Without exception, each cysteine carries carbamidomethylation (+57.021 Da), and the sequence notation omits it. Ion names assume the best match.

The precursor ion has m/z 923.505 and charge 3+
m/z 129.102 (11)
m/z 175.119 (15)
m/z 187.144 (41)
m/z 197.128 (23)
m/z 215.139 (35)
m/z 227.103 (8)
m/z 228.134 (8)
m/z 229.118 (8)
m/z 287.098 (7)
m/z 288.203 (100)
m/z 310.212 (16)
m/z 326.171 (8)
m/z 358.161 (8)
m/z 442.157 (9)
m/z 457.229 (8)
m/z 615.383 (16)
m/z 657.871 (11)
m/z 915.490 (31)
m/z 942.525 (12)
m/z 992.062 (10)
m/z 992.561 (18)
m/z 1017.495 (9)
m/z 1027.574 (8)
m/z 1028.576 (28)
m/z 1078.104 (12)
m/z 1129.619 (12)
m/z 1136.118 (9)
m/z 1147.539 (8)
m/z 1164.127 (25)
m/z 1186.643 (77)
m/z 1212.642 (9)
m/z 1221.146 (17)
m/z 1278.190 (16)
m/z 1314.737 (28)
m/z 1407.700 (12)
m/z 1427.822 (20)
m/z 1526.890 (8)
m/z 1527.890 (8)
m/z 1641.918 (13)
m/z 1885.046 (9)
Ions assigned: 288.203 -> y2; 1186.643 -> y11; 187.144 -> a2; 215.139 -> b2; 915.490 -> y8; 1314.737 -> y12; 1028.576 -> y9; 1164.127 -> y22++; 197.128 -> b2-H2O; 1427.822 -> y13; 992.561 -> y18++ isotope; 1221.146 -> y23++; 615.383 -> y5; 310.212 -> b3-H2O; 175.119 -> y1; 1641.918 -> y15; 942.525 -> y17++; 1078.104 -> y20++; 1129.619 -> y10; 657.871 -> y12++; 992.062 -> y18++; 1212.642 -> y23-NH3++; 1527.890 -> y14 isotope; 1027.574 -> y19++; 1526.890 -> y14; 229.118 -> internal VE; 457.229 -> internal VELD; 358.161 -> internal ELD; 228.134 -> internal LN; 287.098 -> internal NGD
Ranking:
1. LTLNGDTAVELDVLKGTLGQDVIDIR: 99%
Molecular formula: C120H206N32O42
Theoretical neutral mass: 2767.4967 Da
Intensity explained: 87%
Protein: Citrate synthase (gltA, P0ABH7)
Organism: Escherichia coli
Neutral mass: 2767.493 Da

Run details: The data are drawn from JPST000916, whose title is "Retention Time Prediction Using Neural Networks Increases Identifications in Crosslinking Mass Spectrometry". Derived from Escherichia coli. Sample details: material: Fanconi anaemia monoubiquitin ligase complex; extract: SCX fractionation; fraction: SCX 25 to 28. Protease: trypsin. The experiment used Q Exactive as its mass spectrometer.